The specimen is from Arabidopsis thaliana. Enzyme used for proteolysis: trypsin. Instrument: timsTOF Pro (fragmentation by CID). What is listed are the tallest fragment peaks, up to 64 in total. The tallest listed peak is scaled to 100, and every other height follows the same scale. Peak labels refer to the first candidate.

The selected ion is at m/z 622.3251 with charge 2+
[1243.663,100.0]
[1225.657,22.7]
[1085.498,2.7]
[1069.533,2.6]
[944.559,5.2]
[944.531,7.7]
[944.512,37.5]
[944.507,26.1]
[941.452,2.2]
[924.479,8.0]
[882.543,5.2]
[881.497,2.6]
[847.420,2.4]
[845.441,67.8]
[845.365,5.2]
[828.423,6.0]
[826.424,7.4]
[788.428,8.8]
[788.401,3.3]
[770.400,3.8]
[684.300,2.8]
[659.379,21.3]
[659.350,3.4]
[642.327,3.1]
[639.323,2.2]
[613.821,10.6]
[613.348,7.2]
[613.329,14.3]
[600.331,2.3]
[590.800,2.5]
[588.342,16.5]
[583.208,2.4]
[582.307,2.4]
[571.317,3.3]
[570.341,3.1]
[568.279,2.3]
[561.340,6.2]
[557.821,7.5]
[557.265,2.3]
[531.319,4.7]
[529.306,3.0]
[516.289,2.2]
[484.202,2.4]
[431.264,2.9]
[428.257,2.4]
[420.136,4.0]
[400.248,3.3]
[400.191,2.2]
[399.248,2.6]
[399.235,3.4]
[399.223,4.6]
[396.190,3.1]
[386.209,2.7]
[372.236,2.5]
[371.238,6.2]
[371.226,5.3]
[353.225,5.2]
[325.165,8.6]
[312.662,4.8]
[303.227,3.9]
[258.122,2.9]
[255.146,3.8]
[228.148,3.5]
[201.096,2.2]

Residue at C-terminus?
Arginine (R).

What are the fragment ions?
399.223 is b4, 529.306 is y10++, 531.319 is y4, 557.821 is y11++, 571.317 is y5-NH3, 588.342 is y5, 613.329 is precursor-H2O++, 613.821 is precursor-NH3++, 642.327 is y6-NH3, 659.379 is y6, 770.400 is y7-H2O, 788.401 is y7, 828.423 is y8-NH3, 845.441 is y8, 941.452 is b10, 944.507 is y9, 1069.533 is b11, 1243.663 is precursor

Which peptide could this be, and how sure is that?
EGIVGEAGPMKR (99%)

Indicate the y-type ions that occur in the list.
y4, y5, y6, y7, y8, y9, y10 and y11.

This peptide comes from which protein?
SIT4 phosphatase-associated family protein (At3g45190, F4J5I0), residues 743 to 754; number of other genes with the same peptide: 3.

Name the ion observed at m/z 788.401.
The identity of the m/z 788.401 peak is y7: the last 7 residues (EAGPMKR), charge 1+.